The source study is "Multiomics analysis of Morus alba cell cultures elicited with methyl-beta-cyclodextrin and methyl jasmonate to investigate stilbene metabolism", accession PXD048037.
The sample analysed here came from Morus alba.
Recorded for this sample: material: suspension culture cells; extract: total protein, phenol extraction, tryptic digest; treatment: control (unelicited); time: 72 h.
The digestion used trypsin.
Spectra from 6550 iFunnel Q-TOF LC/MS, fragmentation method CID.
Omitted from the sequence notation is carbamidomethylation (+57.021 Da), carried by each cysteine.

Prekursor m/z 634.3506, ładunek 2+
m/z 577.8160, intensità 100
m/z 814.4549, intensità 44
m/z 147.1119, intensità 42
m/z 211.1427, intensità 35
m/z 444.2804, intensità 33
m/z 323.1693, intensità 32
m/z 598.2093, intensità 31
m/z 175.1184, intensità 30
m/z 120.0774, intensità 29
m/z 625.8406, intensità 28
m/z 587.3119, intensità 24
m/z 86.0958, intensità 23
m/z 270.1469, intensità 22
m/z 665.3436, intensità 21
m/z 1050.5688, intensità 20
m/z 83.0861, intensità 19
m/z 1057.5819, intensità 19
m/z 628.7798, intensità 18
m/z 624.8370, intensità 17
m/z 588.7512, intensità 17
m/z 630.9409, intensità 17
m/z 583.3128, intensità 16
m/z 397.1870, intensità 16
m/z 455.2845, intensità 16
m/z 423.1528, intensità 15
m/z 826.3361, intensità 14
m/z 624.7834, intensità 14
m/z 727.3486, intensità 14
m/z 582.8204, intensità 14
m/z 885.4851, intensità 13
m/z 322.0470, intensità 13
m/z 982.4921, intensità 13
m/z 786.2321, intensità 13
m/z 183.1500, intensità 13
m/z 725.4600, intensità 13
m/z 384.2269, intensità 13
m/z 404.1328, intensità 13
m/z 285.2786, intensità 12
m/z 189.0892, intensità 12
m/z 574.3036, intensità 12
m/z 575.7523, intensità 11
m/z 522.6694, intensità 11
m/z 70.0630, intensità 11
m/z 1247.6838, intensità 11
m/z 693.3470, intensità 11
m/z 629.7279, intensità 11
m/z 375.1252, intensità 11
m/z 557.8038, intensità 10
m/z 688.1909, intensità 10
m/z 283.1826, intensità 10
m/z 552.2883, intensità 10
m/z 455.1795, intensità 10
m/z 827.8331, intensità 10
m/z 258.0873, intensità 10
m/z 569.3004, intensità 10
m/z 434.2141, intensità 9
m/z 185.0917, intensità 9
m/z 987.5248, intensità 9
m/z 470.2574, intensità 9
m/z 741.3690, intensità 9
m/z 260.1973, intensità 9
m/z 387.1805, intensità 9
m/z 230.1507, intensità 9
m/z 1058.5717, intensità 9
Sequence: IPATAPCIPSIK
Probability: 90%
Mods: only the fixed ones
Precursor error: -11.0 ppm
Matched intensity: 37%
Bonds covered: 7 of 11
Residues whose order the peaks leave open: A3-T4, P6-I8, P9-S10
Fragment ions: 70.0630 [imm. P] | 86.0958 [imm. L/I] | 147.1119 [y1+] | 183.1500 [a2+] | 211.1427 [b2+] | 260.1973 [y2+] | 270.1469 [internal PAT] | 444.2804 [y4+] | 569.3004 [y11-NH3++] | 577.8160 [y11++] | 625.8406 [p-NH3++] | 693.3470 [b7-H2O+] | 814.4549 [y7+] | 885.4851 [y8+] | 1057.5819 [y10+]